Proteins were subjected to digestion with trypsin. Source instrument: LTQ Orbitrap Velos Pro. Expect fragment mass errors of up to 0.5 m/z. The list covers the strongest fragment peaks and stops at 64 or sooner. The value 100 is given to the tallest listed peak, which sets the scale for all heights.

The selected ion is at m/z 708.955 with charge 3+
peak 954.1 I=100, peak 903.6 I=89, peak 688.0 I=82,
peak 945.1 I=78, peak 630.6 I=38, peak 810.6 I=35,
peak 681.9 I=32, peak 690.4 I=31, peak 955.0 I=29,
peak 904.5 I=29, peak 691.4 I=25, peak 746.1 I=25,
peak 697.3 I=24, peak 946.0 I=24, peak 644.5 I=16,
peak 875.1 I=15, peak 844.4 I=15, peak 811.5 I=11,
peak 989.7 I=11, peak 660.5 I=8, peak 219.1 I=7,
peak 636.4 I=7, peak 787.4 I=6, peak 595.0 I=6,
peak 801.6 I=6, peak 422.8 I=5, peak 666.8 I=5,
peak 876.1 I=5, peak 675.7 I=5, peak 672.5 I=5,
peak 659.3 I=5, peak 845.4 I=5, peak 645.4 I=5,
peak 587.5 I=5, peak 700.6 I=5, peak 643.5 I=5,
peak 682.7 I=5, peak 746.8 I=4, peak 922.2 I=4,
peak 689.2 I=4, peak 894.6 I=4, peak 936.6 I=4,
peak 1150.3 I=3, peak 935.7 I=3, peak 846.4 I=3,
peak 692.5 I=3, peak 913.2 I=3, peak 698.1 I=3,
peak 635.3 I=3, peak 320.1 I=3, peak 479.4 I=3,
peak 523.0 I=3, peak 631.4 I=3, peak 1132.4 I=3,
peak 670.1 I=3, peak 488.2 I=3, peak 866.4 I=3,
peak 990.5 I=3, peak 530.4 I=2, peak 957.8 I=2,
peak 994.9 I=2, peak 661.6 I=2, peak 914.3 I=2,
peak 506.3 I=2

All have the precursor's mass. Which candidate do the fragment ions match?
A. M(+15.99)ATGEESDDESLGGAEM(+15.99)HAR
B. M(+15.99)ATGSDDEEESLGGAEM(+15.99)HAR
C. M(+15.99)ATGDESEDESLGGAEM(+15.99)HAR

A.

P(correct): 0.99
Peak labels: 530.4 (y4); 659.3 (y5); 787.4 (y7); 844.4 (y8); 523.0 (y10^2+); 587.5 (y11^2+); 746.1 (y14^2+); 810.6 (y15^2+); 875.1 (y16^2+); 903.6 (y17^2+); 954.1 (y18^2+); 989.7 (y19^2+); 219.1 (b2); 320.1 (b3); 506.3 (b5); 635.3 (b6); 945.1 (y18-H2O^2+); 488.2 (b5-H2O); 845.4 (y8 13C)